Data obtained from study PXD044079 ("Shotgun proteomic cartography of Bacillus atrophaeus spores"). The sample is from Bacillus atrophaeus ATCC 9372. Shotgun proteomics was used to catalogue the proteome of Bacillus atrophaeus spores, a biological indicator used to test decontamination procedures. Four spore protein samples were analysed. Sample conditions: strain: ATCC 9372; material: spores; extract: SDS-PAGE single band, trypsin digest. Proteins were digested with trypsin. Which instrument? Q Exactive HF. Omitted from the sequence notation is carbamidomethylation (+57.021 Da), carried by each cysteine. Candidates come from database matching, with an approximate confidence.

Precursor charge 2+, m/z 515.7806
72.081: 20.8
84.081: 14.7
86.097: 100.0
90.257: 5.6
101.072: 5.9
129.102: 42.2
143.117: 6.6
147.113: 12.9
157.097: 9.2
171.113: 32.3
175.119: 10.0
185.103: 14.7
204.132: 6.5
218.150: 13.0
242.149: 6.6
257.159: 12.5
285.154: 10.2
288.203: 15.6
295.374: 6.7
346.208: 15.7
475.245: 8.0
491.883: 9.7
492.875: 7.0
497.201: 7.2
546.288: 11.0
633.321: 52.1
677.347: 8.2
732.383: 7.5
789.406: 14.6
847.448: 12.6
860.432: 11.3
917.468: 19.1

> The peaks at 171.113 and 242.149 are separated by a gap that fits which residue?
Spacing 71.036 -> alanine (A), residue mass 71.037.

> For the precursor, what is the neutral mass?
1029.547 Da, i.e. (m/z − 1.00728) × 2.

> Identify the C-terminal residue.
Residue: lysine (K).

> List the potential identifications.
- IGAGVSAEAAGK [99%]

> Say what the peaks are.
immonium V: 72.081
immonium K-NH3: 84.081
immonium L/I: 86.097
y1-H2O: 129.102
a2: 143.117
y1: 147.113
int(GV): 157.097
b2: 171.113
y2: 204.132
b3: 242.149
y3-H2O: 257.159
int(GAGV): 285.154
y4: 346.208
y5: 475.245
y6: 546.288
y7: 633.321
y8: 732.383
y9: 789.406
y11: 917.468

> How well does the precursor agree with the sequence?
The deviation from the calculated m/z of 515.7800 is +1.1 ppm.

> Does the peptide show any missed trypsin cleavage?
The peptide contains none.

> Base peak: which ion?
The m/z 86.097 peak is immonium L/I, meaning the immonium ion of leucine or isoleucine.

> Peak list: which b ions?
b2 and b3.